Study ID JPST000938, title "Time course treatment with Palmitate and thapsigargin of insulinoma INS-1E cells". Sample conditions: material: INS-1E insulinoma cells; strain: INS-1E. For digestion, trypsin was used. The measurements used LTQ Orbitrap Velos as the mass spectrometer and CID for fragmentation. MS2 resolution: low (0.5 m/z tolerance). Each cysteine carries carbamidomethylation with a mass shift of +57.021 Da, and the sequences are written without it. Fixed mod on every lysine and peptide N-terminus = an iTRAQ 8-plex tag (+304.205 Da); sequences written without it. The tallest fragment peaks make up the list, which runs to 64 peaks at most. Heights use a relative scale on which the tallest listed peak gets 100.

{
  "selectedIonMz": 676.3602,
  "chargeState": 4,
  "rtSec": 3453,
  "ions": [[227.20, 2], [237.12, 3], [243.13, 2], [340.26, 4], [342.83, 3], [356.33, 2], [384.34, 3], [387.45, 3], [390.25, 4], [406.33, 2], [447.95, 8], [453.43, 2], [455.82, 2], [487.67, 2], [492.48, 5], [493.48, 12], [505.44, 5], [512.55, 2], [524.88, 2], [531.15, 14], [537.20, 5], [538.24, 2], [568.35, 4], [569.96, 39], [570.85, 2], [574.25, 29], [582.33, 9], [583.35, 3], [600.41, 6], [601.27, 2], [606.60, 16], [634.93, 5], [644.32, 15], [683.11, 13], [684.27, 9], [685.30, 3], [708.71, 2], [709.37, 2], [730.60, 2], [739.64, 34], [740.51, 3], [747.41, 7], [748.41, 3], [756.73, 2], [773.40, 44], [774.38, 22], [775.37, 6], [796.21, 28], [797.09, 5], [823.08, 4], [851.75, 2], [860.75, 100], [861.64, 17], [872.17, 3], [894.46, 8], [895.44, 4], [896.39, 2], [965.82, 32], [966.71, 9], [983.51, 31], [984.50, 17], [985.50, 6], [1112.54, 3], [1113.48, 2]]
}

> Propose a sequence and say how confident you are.
* TNGKEPELLEPIPYEFM[Oxidation]A (99%)

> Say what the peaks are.
237.12 -> y2+, 384.34 -> y3+, 406.33 -> b1+, 505.44 -> b4++, 569.96 -> b5++, 683.11 -> b7++, 739.64 -> b8++, 773.40 -> y6+, 774.38 -> y6+ isotope, 796.21 -> b9++, 860.75 -> b10++, 965.82 -> b12++, 983.51 -> y8+, 984.50 -> y8+ isotope, 1112.54 -> y9+, 1113.48 -> y9+ isotope

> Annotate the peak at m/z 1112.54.
m/z 1112.54 corresponds to y9+, i.e. the last 9 residues (EPIPYEFMA), charge 1+.

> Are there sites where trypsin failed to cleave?
1 skipped, after K4.

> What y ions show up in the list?
y2, y3, y6, y8 and y9.

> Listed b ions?
b1, b4, b5, b7, b8, b9, b10 and b12.